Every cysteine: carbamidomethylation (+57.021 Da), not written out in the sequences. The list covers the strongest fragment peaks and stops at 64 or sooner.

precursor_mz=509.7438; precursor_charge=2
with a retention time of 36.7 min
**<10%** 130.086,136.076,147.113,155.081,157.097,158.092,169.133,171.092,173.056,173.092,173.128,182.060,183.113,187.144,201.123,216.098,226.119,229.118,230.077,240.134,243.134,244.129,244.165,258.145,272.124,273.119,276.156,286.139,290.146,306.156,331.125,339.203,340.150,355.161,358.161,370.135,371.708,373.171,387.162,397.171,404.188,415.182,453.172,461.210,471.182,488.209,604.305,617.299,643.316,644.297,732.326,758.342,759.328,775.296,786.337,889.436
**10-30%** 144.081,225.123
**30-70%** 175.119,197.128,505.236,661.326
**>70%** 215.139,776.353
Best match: [Acetyl]-SLDGVTNDR
Estimated confidence: 0.99
Source protein: 7-dehydrocholesterol reductase (DHCR7, Q9UBM7)
Residues: 14-22
Measured neutral mass: 1017.473 Da
Peak identities: 215.139 = a2, 776.353 = y7, 661.326 = y6, 505.236 = y4, 175.119 = y1, 225.123 = b2-H2O, 243.134 = b2, 604.305 = y5, 758.342 = y7-H2O, 387.162 = y3-NH3, 488.209 = y4-NH3, 358.161 = b3, 273.119 = y2-NH3, 404.188 = y3, 201.123 = VT internal, 889.436 = y8, 759.328 = y7-NH3, 290.146 = y2, 158.092 = y1-NH3, 272.124 = DGV internal, 331.125 = TND internal, 340.150 = b3-H2O, 229.118 = LD internal, 415.182 = b4, 258.145 = GVT internal, 173.128 = VT-CO internal, 216.098 = TN internal, 286.139 = LDG internal, 373.171 = DGVT internal, 397.171 = b4-H2O, 644.297 = y6-NH3, 643.316 = y6-H2O, 230.077 = ND internal, 157.097 = GV internal, 240.134 = GVT-H2O internal, 183.113 = VT-H2O internal, 173.056 = DG internal

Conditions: The sample analysed here came from Homo sapiens. The sample: clinical group: histologically normal; time: fetal; material: ovary; extract: SDS-PAGE gel protein fractionation; method: gel fractionation, LTQ Orbitrap Velos; fraction: 17. Cleavage enzyme: trypsin. Fragmentation used: HCD.